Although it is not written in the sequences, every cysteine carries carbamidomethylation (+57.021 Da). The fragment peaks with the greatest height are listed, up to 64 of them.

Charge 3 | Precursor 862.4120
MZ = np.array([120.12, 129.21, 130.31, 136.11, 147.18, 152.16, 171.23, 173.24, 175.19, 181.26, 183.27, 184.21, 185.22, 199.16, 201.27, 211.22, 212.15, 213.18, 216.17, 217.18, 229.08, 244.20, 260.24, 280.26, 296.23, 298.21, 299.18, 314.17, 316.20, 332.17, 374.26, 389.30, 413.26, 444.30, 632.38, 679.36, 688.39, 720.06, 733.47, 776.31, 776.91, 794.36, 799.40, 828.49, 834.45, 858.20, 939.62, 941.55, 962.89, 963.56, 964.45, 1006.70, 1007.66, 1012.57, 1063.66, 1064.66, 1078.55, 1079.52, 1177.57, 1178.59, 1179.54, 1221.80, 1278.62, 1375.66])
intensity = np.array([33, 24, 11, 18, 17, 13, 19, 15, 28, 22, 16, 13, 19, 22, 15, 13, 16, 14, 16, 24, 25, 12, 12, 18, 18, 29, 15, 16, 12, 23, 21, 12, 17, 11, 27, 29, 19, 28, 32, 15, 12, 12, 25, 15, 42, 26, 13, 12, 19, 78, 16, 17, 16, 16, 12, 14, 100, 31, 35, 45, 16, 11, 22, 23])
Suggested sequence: TDDQNSPLYIGNGDRAETYTGGLK
Match confidence: 99%
Other candidates: none
Calculated monoisotopic mass: 2584.2041 Da
Share of listed intensity explained: 37%
Cleavages seen: 13 of 23
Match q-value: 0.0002
From protein: Outer membrane porin C (ompC, Q8XE41)
Taxon: Escherichia coli
Fragment ions:
y10-17	1078.55
y10-17 iso1	1079.52
b13-18^2+	679.36
y14^2+	720.06
y16^2+	858.20
y1-18	129.21
b2	217.18
b13	1375.66
b3	332.17
b2-18	199.16
y4	374.26
y18^2+	962.89
b13^2+	688.39
immonium Y	136.11
y19^2+	1006.70
y1	147.18
b3-18	314.17
y15^2+	776.31
y9	939.62
y20^2+	1063.66
y2	260.24

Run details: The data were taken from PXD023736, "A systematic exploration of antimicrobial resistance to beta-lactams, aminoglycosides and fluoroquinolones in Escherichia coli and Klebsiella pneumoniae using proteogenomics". Organism: Escherichia coli. Recorded for this sample: material: cell pellet; medium: Mueller-Hinton II broth; time: overnight culture. Digest: trypsin. Peptides were fragmented with HCD and the spectra were recorded on Orbitrap Fusion Lumos. Fragment m/z values are accurate only to about 0.5.